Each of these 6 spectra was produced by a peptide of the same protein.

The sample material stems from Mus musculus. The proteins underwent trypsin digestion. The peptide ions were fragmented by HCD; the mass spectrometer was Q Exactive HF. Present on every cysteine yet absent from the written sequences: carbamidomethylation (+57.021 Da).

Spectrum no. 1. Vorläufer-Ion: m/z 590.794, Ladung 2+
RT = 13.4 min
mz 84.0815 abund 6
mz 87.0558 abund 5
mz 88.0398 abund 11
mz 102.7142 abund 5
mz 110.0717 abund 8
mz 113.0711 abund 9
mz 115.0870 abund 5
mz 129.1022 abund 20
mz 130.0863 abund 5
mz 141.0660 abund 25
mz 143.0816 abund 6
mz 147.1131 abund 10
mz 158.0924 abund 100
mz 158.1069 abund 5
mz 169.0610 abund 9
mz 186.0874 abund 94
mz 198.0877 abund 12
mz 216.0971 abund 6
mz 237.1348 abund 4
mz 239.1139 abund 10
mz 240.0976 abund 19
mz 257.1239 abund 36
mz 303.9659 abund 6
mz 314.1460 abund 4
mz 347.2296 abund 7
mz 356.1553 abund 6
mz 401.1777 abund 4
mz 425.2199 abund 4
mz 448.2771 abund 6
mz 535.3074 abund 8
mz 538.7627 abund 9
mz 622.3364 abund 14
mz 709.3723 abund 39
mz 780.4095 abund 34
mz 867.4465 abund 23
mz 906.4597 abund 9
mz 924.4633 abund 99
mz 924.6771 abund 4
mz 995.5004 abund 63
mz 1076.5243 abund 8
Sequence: NAAGSASSSTSLK
Posterior probability: 0.99
Assigned peaks: {"158.0924": "a2", "924.4633": "y10", "186.0874": "b2", "995.5004": "y11", "709.3723": "y7", "257.1239": "b3", "780.4095": "y8", "867.4465": "y9", "129.1022": "y1-H2O", "240.0976": "b3-NH3", "622.3364": "y6", "198.0877": "internal AGS-H2O", "239.1139": "b3-H2O", "147.1131": "y1", "169.0610": "b2-NH3", "906.4597": "y10-H2O", "535.3074": "y5", "347.2296": "y3", "143.0816": "internal AA", "448.2771": "y4", "216.0971": "internal AGS", "84.0815": "immonium K-NH3", "130.0863": "y1-NH3", "87.0558": "a1", "115.0870": "internal AA-CO", "425.2199": "y9-H2O^2", "314.1460": "b4", "401.1777": "b5"}

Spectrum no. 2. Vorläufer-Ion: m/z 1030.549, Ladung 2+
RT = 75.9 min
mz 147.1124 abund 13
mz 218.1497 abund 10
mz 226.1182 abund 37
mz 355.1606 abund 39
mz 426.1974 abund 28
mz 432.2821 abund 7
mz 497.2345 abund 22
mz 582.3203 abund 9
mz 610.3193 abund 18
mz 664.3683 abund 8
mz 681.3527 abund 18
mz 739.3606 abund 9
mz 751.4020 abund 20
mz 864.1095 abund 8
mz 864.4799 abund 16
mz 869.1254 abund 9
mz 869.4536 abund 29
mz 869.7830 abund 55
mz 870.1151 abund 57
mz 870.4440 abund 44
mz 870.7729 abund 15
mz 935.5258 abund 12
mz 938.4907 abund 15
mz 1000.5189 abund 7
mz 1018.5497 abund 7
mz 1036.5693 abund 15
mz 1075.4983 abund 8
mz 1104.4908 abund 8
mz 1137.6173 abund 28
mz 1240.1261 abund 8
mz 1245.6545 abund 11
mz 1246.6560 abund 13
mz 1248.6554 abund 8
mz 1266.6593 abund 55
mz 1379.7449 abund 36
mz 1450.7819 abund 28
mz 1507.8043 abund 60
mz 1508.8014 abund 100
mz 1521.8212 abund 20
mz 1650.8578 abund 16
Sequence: ALPQEAAIETTAISSSMVIK
Posterior probability: 0.99
Assigned peaks: {"1266.6593": "y12", "355.1606": "internal PQE", "1379.7449": "y13", "1137.6173": "y11", "1450.7819": "y14", "426.1974": "internal PQEA", "497.2345": "internal PQEAA", "751.4020": "y7", "1521.8212": "y15", "681.3527": "b7", "610.3193": "b6", "1650.8578": "y16", "864.4799": "y8", "1036.5693": "y10", "938.4907": "y18^2", "147.1124": "y1", "935.5258": "y9", "582.3203": "a6", "1248.6554": "y12-H2O", "664.3683": "y6", "1018.5497": "y10-H2O"}

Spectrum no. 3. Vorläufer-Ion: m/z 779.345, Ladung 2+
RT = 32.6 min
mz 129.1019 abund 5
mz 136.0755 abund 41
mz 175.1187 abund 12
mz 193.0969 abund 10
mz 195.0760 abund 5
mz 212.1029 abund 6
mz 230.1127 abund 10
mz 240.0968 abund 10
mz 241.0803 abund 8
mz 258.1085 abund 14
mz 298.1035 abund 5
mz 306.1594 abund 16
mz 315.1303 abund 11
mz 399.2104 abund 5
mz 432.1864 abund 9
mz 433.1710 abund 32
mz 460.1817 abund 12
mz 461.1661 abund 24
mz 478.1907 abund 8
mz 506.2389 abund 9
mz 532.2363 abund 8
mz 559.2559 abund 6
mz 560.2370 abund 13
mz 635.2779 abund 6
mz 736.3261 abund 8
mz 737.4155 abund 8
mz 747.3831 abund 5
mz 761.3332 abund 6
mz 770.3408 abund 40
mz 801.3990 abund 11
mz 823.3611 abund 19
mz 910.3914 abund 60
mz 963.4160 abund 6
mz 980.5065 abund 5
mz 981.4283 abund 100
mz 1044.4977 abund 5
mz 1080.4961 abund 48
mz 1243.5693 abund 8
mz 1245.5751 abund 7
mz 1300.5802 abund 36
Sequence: QEGYVASSTEAEMR
Posterior probability: 0.99
Assigned peaks: {"981.4283": "y9", "910.3914": "y8", "1080.4961": "y10", "136.0755": "immonium Y", "770.3408": "precursor-H2O^2", "1300.5802": "y12", "461.1661": "b4-NH3", "823.3611": "y7", "306.1594": "y2", "258.1085": "b2", "560.2370": "b5-NH3", "175.1187": "y1", "460.1817": "b4-H2O", "315.1303": "b3", "230.1127": "a2", "240.0968": "b2-H2O", "506.2389": "y4", "478.1907": "b4", "1243.5693": "y11", "736.3261": "y6", "241.0803": "b2-NH3", "532.2363": "y10-NH3^2", "635.2779": "y5", "559.2559": "b5-H2O", "963.4160": "y9-H2O", "298.1035": "b3-NH3"}
Another precursor seems to contribute: LAQSNGWGVM[Oxidation]VSHR (2+, m/z 779.38): y3 399.2104, y7 801.3990, y9 1044.4977, y11 1245.5751

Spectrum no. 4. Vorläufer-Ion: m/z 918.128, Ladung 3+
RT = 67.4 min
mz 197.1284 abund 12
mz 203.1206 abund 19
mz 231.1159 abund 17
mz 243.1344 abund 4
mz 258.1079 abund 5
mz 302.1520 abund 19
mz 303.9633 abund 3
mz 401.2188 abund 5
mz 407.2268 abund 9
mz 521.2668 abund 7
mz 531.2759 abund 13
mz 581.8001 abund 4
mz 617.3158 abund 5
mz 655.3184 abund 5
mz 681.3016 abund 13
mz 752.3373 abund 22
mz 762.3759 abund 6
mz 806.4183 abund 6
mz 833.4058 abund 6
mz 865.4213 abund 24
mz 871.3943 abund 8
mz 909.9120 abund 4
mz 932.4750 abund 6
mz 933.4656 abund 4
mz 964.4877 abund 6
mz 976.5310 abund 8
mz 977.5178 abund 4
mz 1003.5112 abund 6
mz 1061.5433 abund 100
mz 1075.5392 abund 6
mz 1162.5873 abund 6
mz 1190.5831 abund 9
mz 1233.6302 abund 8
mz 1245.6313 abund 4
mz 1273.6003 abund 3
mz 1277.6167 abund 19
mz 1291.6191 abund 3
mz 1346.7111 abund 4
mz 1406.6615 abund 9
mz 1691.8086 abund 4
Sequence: VMAVNKYGIGEALESEPVIACNPYK
Posterior probability: 0.99
Assigned peaks: {"1061.5433": "y9", "865.4213": "y7", "752.3373": "y6", "302.1520": "b3", "1277.6167": "y11", "203.1206": "a2", "231.1159": "b2", "531.2759": "y9^2", "681.3016": "y5", "197.1284": "internal PV", "1190.5831": "y10", "1406.6615": "y12", "407.2268": "y3", "976.5310": "b9", "1233.6302": "b12", "521.2668": "y4", "1162.5873": "b11", "964.4877": "y8", "806.4183": "b7", "258.1079": "internal GEA", "401.2188": "b4", "655.3184": "internal PVIACN", "617.3158": "b12^2", "1691.8086": "b16", "1346.7111": "b13", "581.8001": "b11^2", "243.1344": "internal LE"}

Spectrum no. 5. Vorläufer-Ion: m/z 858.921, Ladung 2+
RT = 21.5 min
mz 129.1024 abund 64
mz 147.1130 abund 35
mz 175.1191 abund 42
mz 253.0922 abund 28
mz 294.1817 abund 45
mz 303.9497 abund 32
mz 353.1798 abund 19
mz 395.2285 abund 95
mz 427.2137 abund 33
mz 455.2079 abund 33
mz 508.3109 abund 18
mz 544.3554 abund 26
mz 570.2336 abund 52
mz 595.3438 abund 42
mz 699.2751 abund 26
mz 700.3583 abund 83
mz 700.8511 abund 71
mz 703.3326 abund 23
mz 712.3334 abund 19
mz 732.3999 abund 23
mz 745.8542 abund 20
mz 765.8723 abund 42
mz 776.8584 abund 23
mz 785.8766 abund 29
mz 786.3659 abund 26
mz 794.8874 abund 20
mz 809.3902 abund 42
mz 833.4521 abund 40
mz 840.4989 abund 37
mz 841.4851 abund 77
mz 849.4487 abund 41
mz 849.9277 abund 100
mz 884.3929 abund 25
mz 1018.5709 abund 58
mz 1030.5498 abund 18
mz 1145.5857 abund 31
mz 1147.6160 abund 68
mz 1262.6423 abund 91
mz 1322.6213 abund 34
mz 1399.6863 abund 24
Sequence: VSMHDEGKTHSITFK
Posterior probability: 0.99
Assigned peaks: {"849.9277": "precursor-H2O^2", "395.2285": "y3", "1262.6423": "y11", "700.3583": "y12^2", "1147.6160": "y10", "129.1024": "y1-H2O", "1018.5709": "y9", "570.2336": "b5", "294.1817": "y2", "809.3902": "y14^2", "595.3438": "y5", "765.8723": "y13^2", "833.4521": "y7", "147.1130": "y1", "1322.6213": "b12", "427.2137": "a4", "455.2079": "b4", "785.8766": "b14^2", "253.0922": "internal HD", "699.2751": "b6", "884.3929": "b8", "1399.6863": "y12", "703.3326": "b13-H2O^2", "732.3999": "y6", "776.8584": "b14-H2O^2", "712.3334": "b13^2", "508.3109": "y4"}

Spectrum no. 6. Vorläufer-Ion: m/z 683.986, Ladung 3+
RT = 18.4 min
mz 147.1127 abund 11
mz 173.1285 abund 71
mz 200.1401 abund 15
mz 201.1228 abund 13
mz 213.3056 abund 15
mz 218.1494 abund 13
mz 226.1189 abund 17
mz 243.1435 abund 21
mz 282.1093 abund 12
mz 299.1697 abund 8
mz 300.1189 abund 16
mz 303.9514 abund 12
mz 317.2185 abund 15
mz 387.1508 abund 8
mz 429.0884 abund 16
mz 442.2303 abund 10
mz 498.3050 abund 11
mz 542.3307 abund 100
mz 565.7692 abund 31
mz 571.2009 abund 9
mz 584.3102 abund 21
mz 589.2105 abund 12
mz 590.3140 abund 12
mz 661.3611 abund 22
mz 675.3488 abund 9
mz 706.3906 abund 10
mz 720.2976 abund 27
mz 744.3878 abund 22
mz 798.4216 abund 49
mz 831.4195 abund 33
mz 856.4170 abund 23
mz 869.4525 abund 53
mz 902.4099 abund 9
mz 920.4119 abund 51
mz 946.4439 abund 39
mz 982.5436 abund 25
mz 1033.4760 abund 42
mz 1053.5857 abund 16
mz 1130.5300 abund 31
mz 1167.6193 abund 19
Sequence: SLNKM[Oxidation]GASDPSDSSDPQVAK
Posterior probability: 0.99
Assigned peaks: {"542.3307": "y5", "173.1285": "a2", "920.4119": "b9", "1033.4760": "y10", "946.4439": "y9", "831.4195": "y8", "1130.5300": "y11", "565.7692": "y11^2", "856.4170": "b9-CH4SO", "744.3878": "y7", "243.1435": "internal NK", "226.1189": "internal PQ", "300.1189": "internal SDP", "317.2185": "y3", "218.1494": "y2", "201.1228": "b2", "282.1093": "internal SDP-H2O", "589.2105": "internal PSDSSD", "147.1127": "y1", "902.4099": "b9-H2O", "299.1697": "internal QVA", "387.1508": "internal SDPS"}
Another precursor seems to contribute: AKNALAHALQSSR (2+, m/z 683.88): b2 200.1401, b5 498.3050, y6 661.3611, y7 798.4216, y8 869.4525, y9 982.5436, y11 1167.6193

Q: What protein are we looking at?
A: Titin (Ttn, A2ASS6).